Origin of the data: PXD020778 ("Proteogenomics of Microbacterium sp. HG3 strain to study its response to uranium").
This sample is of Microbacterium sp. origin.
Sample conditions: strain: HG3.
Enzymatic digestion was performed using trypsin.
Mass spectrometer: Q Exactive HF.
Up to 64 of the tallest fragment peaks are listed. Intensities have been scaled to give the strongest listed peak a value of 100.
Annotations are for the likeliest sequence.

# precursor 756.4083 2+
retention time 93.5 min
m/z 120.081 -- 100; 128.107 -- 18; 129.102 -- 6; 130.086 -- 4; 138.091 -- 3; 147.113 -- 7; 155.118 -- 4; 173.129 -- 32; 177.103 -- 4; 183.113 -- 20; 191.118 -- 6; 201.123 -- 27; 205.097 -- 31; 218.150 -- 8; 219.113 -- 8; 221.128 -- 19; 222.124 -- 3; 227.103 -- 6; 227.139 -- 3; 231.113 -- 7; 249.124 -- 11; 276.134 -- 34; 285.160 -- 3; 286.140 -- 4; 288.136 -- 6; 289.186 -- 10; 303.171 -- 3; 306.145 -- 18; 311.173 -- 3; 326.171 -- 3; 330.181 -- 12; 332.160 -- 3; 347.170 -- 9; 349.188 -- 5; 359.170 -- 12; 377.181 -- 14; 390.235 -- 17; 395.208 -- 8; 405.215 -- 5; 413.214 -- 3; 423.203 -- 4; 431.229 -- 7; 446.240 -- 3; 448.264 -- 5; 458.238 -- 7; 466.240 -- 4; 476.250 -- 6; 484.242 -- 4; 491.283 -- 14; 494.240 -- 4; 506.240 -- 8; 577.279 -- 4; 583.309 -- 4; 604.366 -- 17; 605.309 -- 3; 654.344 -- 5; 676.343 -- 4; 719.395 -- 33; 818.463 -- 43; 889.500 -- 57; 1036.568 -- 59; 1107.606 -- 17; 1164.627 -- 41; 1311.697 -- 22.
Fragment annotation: 147.113 is y1 | 218.150 is y2 | 289.186 is y3 | 390.235 is y4 | 491.283 is y5 | 604.366 is y6 | 719.395 is y7 | 818.463 is y8 | 889.500 is y9 | 1036.568 is y10 | 1107.606 is y11 | 1164.627 is y12 | 1311.697 is y13 | 201.123 is b2 | 405.215 is b4 | 476.250 is b5 | 129.102 is y1-H2O | 130.086 is y1-NH3 | 183.113 is b2-H2O | 330.181 is b3-H2O | 458.238 is b5-H2O | 605.309 is b6-H2O | 676.343 is b7-H2O | 173.129 is a2 | 177.103 is internal FG-CO | 191.118 is internal AF-CO | 205.097 is internal FG | 219.113 is internal AF | 221.128 is internal TF-CO | 231.113 is internal TF-H2O | 249.124 is internal TF | 276.134 is internal FGA | 286.140 is internal AVD | 288.136 is internal TFG-H2O | 306.145 is internal TFG | 347.170 is internal GAFA | 377.181 is internal TFGA | 423.203 is internal FGAF | 120.081 is F immonium
Candidates:
  VTFGAFAVDLTTAAK (almost certain, 99%)
Modified residues: none; Chemical formula: C70H110N16O21; Precursor mass error: -0.7 ppm; Explained intensity: 85%; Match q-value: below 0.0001; From protein: HtaA domain-containing protein (NMQ05_02035, A0ACD4B7G2); Protein positions: 819-833; Order not fixed by the main ion series: V1-T2